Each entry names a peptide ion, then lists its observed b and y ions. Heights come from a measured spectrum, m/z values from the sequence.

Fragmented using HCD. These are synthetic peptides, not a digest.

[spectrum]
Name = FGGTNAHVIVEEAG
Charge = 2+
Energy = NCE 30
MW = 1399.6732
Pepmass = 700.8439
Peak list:
  147.076|0.620 y2
  205.097|0.170 b2
  262.119|0.070 b3
  276.119|0.100 y3
  343.156|0.060 b7^2
  392.690|0.160 b8^2
  405.162|0.070 y4
  449.233|0.290 b9^2
  498.767|0.220 b10^2
  548.246|0.090 b6
  563.288|0.320 b11^2
  627.809|0.170 b12^2
  685.305|0.350 b7
  784.374|0.780 b8
  897.458|1.000 b9
  996.526|0.690 b10
  1125.569|0.660 b11
  1253.612|0.030 y13
  1254.611|0.340 b12

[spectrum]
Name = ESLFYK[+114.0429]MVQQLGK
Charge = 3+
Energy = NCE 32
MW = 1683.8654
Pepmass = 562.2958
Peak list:
  147.113|0.110 y1
  204.134|0.540 y2
  217.082|0.150 b2
  287.171|0.030 y5^2
  317.218|0.390 y3
  330.166|0.100 b3
  336.706|0.050 y6^2
  402.226|0.020 y7^2
  445.277|0.320 y4
  477.234|0.050 b4
  523.295|0.410 y8^2
  573.336|0.860 y5
  604.826|0.520 y9^2
  640.298|0.020 b5
  672.404|0.940 y6
  678.361|0.260 y10^2
  734.903|0.040 y11^2
  803.444|1.000 y7
  882.436|0.030 b6
  1013.476|0.030 b7
  1045.582|0.200 y8
  1208.646|0.070 y9

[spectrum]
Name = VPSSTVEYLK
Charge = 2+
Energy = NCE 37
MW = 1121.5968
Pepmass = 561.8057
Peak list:
  147.113|0.390 y1
  197.128|0.170 b2
  260.197|0.350 y2
  284.160|0.040 b3
  423.260|0.310 y3
  472.240|0.060 b5
  512.271|0.400 y9^2
  552.303|0.250 y4
  651.371|0.140 y5
  700.351|0.030 b7
  752.419|0.150 y6
  839.451|0.490 y7
  926.483|1.000 y8
  1023.536|0.180 y9

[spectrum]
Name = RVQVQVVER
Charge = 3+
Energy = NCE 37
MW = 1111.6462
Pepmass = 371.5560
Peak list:
  175.119|0.810 y1
  192.621|0.070 b3^2
  202.119|0.010 y3^2
  256.177|0.450 b2
  304.162|0.210 y2
  384.235|1.000 b3
  403.230|0.500 y3
  483.304|0.310 b4
  502.298|0.570 y4
  611.362|0.150 b5
  630.357|0.110 y5
  729.425|0.020 y6

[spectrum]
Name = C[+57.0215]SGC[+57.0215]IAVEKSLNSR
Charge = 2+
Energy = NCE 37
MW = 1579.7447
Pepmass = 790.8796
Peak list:
  175.119|0.200 y1
  248.070|0.340 b2
  262.151|0.120 y2
  305.091|0.560 b3
  376.194|0.080 y3
  465.122|0.260 b4
  489.278|0.130 y4
  576.310|0.320 y5
  704.405|0.490 y6
  833.448|0.720 y7
  932.516|0.520 y8
  1003.553|1.000 y9
  1116.637|0.320 y10
  1276.668|0.100 y11
  1333.689|0.160 y12

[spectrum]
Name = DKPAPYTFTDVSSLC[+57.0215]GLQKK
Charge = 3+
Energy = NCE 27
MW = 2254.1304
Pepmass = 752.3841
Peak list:
  147.113|0.022 y1
  244.129|0.174 b2
  275.208|0.022 y2
  367.205|0.022 y6^2
  403.266|0.022 y3
  412.219|0.054 b4
  467.263|0.022 y8^2
  510.779|0.033 y9^2
  560.313|0.033 y10^2
  568.767|0.011 b10^2
  573.372|0.033 y5
  618.301|0.011 b11^2
  668.350|0.022 y12^2
  733.403|0.065 y6
  741.885|0.011 y13^2
  792.409|0.043 y14^2
  846.487|0.033 y7
  873.940|0.022 y15^2
  920.451|0.011 b8
  922.467|0.533 y16^2
  933.519|0.054 y8
  957.985|0.087 y17^2
  1006.512|1.000 y18^2
  1020.551|0.087 y9
  1119.619|0.022 y10
  1136.526|0.043 b10
  1234.646|0.022 y11
  1335.694|0.022 y12
  1482.762|0.011 y13

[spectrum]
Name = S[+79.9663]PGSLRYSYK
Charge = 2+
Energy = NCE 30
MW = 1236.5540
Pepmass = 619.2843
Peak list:
  147.113|0.120 y1
  265.058|0.010 b2
  310.176|0.060 y2
  397.208|0.020 y3
  458.748|0.060 y7^2
  487.259|0.170 y8^2
  535.785|1.000 y9^2
  560.271|0.030 y4
  716.373|0.030 y5
  829.457|0.040 y6
  916.489|0.230 y7
  928.392|0.020 b8
  973.510|0.090 y8
  1070.563|0.020 y9
  1091.456|0.020 b9

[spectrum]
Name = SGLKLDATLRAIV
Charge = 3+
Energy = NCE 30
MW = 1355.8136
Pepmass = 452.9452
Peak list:
  118.086|0.510 y1
  145.061|0.120 b2
  231.170|0.060 y2
  258.145|0.070 b3
  307.679|0.080 b6^2
  386.240|0.060 b4
  458.309|0.330 y4
  499.324|0.140 b5
  528.314|0.630 b10^2
  550.345|0.290 y10^2
  563.833|1.000 b11^2
  571.393|0.700 y5
  606.887|0.310 y11^2
  614.351|0.310 b6
  620.375|0.280 b12^2
  635.398|0.030 y12^2
  672.440|0.290 y6
  685.388|0.280 b7
  743.477|0.100 y7
  786.436|0.060 b8
  858.504|0.070 y8
  971.588|0.070 y9
  1126.658|0.030 b11

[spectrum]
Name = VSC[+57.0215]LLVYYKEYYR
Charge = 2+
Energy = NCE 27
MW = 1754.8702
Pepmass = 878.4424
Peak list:
  175.119|0.100 y1
  347.138|0.160 b3
  460.222|0.240 b4
  501.246|0.110 y3
  573.307|0.360 b5
  592.293|0.030 y8^2
  630.288|0.160 y4
  648.835|0.060 y9^2
  672.375|0.100 b6
  705.377|0.070 y10^2
  758.383|0.160 y5
  785.392|0.290 y11^2
  828.908|0.270 y12^2
  835.438|0.040 b7
  921.446|0.370 y6
  1084.510|1.000 y7
  1183.578|0.590 y8
  1255.639|0.070 b10
  1296.662|0.320 y9
  1409.746|0.090 y10

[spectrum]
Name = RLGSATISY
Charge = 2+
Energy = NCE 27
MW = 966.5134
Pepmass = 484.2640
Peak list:
  182.081|0.610 y1
  269.113|0.810 y2
  293.669|0.020 b6^2
  327.214|0.010 b3
  382.197|0.020 y3
  393.727|0.120 b8^2
  414.246|0.010 b4
  485.283|0.070 b5
  586.331|0.470 b6
  699.415|1.000 b7
  786.447|0.540 b8